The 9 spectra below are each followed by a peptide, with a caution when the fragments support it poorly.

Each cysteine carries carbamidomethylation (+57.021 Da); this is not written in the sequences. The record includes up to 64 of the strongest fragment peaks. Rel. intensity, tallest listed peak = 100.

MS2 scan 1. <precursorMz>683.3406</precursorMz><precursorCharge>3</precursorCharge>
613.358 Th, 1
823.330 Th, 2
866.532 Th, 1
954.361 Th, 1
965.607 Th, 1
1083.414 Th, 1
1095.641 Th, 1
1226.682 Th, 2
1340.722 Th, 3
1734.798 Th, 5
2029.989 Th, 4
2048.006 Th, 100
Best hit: unassigned

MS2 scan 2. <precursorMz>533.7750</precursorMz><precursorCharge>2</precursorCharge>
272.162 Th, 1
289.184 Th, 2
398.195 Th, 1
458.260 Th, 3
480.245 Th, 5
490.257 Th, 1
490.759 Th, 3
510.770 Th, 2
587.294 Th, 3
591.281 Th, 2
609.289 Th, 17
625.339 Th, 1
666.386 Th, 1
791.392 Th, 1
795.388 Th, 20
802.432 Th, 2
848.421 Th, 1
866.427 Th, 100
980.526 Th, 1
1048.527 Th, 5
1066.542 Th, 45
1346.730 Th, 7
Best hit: unidentified

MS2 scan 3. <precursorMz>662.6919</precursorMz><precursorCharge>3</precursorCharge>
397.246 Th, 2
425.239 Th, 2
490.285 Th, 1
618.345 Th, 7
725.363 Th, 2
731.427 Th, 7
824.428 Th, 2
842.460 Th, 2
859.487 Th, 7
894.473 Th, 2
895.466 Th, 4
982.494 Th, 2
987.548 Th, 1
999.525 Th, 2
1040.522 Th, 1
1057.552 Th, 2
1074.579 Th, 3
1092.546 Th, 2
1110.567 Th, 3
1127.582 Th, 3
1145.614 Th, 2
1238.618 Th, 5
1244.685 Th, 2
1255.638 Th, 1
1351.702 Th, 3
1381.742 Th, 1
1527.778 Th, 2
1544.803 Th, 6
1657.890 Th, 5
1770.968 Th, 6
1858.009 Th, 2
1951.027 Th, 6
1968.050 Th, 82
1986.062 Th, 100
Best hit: QSLIYHVASQQIQTLEK
Certainty: secure, 99%
Also possible: none close
Fragment ions: 1986.06 (p), 731.43 (y6), 859.49 (y7), 618.35 (y5), 1544.80 (y13), 1770.97 (y15), 1238.62 (b11-NH3), 1657.89 (y14), 895.47 (b8-NH3), 1074.58 (y9), 1127.58 (b10), 1351.70 (b12-NH3), 1110.57 (b10-NH3), 1858.01 (y16), 842.46 (y7-NH3), 894.47 (b8-H2O), 999.53 (b9), 1244.69 (y11), 982.49 (b9-NH3), 824.43 (b7-NH3), 425.24 (b4-NH3), 1057.55 (y9-NH3), 1145.61 (y10), 1527.78 (y13-NH3), 725.36 (b6-NH3), 1381.74 (y12), 490.29 (y4), 1255.64 (b11), 987.55 (y8)

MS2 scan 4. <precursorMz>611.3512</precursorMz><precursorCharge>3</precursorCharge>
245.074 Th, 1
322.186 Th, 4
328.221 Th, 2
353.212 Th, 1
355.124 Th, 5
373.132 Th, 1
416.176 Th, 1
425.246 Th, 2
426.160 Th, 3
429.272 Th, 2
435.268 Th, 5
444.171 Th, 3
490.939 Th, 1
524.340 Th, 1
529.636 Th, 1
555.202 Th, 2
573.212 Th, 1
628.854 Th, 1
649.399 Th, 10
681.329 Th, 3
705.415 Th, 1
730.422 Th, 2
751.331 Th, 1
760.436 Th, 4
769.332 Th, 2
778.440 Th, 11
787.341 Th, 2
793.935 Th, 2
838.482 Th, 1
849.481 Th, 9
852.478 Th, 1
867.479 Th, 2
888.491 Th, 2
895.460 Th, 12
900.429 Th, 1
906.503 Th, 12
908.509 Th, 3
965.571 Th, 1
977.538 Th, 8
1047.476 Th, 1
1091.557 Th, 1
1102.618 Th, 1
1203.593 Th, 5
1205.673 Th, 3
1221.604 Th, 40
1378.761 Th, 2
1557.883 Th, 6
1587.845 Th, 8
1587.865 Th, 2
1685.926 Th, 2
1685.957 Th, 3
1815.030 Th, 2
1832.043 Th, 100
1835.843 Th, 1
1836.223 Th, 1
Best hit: RHGILQFLHIYHAVK
Certainty: probable, 90%
Also possible: none close
Fragment ions: 1832.04 (p), 793.94 (b13 2+), 1378.76 (b11), 730.42 (y6), 1685.93 (b14), 867.48 (y7), 838.48 (y14 2+), 965.57 (b8), 1102.62 (b9), 852.48 (b7), 353.21 (b6 2+), 705.42 (b6)

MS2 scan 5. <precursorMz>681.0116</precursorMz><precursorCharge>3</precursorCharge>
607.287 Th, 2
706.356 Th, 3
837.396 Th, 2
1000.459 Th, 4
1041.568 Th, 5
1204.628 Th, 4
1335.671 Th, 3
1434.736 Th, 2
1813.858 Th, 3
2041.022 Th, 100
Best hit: VKHKQCFLYMVCQTAK
Certainty: probable, 90%
Also possible: none close
Fragment ions: 2041.02 (p), 1041.57 (b8), 1000.46 (y8), 1204.63 (b9), 1335.67 (b10), 706.36 (y6), 1813.86 (y14), 837.40 (y7), 1434.74 (b11), 607.29 (y5)

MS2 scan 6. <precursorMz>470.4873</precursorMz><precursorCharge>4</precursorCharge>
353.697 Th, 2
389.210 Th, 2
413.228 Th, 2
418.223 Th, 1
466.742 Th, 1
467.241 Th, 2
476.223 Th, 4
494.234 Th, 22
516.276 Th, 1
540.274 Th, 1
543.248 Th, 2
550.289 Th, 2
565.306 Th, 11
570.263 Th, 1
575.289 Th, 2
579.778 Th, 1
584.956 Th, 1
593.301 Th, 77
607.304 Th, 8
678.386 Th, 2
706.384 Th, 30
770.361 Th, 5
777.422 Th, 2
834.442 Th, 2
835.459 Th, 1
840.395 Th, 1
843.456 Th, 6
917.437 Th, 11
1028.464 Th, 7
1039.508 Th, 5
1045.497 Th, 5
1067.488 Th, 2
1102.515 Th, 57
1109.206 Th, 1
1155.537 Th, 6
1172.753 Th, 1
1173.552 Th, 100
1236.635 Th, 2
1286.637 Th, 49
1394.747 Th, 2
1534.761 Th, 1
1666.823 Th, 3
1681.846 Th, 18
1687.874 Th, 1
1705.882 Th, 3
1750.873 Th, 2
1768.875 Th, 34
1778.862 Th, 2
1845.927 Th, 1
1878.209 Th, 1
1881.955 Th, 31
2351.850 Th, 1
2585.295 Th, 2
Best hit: RYSSVIAGQFYGHTHR
Certainty: secure, 99%
Also possible: none close
Fragment ions: 1173.55 (y10), 593.30 (b5), 1102.52 (y9), 1286.64 (y11), 706.38 (b6), 494.23 (b4), 917.44 (y7), 565.31 (a5), 607.30 (y5), 1028.46 (y8-NH3), 1155.54 (y10-H2O), 1045.50 (y8), 770.36 (y6), 476.22 (b4-H2O), 575.29 (b5-H2O), 543.25 (y9-NH3 2+), 389.21 (b7 2+), 777.42 (b7), 353.70 (b6 2+), 550.29 (y4), 413.23 (y3), 834.44 (b8)

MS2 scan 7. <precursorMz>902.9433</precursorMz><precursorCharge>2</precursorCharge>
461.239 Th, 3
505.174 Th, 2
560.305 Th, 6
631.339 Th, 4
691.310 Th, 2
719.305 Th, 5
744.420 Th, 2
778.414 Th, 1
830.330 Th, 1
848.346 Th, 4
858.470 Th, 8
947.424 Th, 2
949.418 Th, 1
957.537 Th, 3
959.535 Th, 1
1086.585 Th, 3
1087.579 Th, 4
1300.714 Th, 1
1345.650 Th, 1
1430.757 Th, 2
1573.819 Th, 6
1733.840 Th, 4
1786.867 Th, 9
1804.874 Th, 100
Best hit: GDSRTSDERGLASSPAAK
Certainty: probable, 90%
Also possible: none close
Fragment ions: 1804.87 (p), 560.31 (y6), 719.31 (b7), 848.35 (b8), 631.34 (y7), 1086.59 (y11), 957.54 (y10), 744.42 (y8), 830.33 (b8-H2O)

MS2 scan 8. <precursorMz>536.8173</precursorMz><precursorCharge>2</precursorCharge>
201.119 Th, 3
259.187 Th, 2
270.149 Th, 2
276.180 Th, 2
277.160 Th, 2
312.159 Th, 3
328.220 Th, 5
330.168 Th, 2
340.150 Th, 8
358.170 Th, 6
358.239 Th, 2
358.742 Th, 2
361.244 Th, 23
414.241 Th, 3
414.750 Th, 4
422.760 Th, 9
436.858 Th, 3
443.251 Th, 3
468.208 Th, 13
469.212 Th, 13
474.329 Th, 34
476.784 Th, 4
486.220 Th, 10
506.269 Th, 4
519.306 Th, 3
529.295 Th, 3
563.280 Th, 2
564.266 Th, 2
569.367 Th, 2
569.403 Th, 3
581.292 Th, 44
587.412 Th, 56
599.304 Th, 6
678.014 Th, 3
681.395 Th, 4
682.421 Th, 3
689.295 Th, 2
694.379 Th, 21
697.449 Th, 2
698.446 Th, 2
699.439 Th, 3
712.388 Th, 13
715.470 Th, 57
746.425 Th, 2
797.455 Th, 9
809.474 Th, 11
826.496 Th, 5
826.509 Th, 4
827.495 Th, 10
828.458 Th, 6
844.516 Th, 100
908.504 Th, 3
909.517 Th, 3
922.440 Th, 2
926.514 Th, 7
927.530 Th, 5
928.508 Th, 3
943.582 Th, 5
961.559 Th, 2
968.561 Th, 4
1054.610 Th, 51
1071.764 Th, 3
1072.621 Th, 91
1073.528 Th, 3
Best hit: not identified

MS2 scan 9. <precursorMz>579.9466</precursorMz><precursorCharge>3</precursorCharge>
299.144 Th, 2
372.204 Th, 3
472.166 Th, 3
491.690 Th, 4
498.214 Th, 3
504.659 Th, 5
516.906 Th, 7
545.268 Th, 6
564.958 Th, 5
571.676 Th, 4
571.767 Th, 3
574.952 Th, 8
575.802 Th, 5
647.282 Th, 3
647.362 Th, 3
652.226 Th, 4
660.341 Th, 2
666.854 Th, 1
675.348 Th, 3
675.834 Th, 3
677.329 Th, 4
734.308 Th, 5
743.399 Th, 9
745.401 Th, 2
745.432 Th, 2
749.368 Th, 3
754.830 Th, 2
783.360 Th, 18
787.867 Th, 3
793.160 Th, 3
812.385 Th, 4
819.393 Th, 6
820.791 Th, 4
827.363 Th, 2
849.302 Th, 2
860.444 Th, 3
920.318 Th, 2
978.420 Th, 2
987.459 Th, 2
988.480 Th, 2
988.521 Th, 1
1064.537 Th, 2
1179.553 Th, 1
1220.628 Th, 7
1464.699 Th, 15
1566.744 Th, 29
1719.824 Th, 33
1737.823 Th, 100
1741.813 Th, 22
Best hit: TATDEAYKDPSNLQGK
Certainty: favoured, 65%
Also possible: none close
Fragment ions: 1737.82 (p), 1464.70 (y13), 743.40 (y7), 1220.63 (y11), 734.31 (b7-H2O), 647.28 (b12 2+), 498.21 (b9 2+), 787.87 (b15-NH3 2+), 372.20 (y7 2+), 675.35 (y12 2+), 978.42 (b9-NH3)

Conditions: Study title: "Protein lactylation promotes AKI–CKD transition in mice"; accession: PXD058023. Organism of origin: Mus musculus. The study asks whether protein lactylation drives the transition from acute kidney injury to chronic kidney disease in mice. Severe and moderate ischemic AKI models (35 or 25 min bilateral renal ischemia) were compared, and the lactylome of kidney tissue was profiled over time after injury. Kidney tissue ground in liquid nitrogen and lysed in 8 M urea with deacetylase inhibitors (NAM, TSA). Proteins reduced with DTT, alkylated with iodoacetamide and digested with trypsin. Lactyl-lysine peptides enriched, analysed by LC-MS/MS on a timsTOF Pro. Peptides were generated by digestion with trypsin. MS/MS acquired on timsTOF Pro. Peaks come from MaxQuant's processed lists, in which most multiply charged fragments are given as 1+.